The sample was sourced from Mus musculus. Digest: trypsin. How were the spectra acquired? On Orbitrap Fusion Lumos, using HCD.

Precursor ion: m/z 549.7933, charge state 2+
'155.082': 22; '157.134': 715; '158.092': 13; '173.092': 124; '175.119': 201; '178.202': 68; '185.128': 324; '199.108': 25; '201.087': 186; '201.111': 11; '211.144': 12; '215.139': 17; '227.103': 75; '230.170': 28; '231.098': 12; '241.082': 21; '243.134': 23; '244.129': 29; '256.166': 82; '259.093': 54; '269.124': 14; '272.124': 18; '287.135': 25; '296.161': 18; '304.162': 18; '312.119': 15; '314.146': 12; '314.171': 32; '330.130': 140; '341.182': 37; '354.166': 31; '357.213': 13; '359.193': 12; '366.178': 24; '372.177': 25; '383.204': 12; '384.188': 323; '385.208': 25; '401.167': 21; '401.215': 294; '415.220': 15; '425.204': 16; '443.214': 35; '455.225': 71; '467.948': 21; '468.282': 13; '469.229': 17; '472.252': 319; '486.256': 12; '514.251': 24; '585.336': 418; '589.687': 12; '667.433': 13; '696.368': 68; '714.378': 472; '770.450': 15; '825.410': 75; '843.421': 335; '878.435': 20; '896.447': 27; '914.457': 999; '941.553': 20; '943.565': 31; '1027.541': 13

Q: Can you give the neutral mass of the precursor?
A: It is 1097.572 Da, since (m/z − 1.00728) × 2 gives that value.

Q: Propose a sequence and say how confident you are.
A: AIAEELAPER
Probability: 0.99

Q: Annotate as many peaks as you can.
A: 914.457: y8 | 157.134: a2 | 714.378: y6 | 585.336: y5 | 843.421: y7 | 185.128: b2 | 384.188: y3-NH3 | 472.252: y4 | 401.215: y3 | 175.119: y1 | 201.087: internal-AE | 330.130: internal-AEE | 173.092: internal-AE-CO | 256.166: b3 | 227.103: internal-PE | 825.410: y7-H2O | 455.225: y4-NH3 | 696.368: y6-H2O | 259.093: internal-EE | 443.214: internal-IAEE | 314.171: internal-IAE | 354.166: internal-EEL-H2O | 896.447: y8-H2O | 287.135: y2-NH3 | 199.108: internal-PE-CO | 372.177: internal-EEL | 385.208: b4 | 514.251: b5 | 243.134: internal-EL | 241.082: internal-EE-H2O | 296.161: internal-IAE-H2O | 304.162: y2 | 215.139: internal-EL-CO | 312.119: internal-AEE-H2O | 158.092: y1-NH3 | 357.213: a4 | 1027.541: y9 | 231.098: internal-EE-CO | 383.204: y3-H2O | 486.256: a5

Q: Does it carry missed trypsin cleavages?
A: There are none.

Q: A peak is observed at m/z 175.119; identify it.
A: The signal at m/z 175.119 is annotated y1: the last residue (R), charge 1+.

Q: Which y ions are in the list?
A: y1, y2, y3, y4, y5, y6, y7, y8 and y9.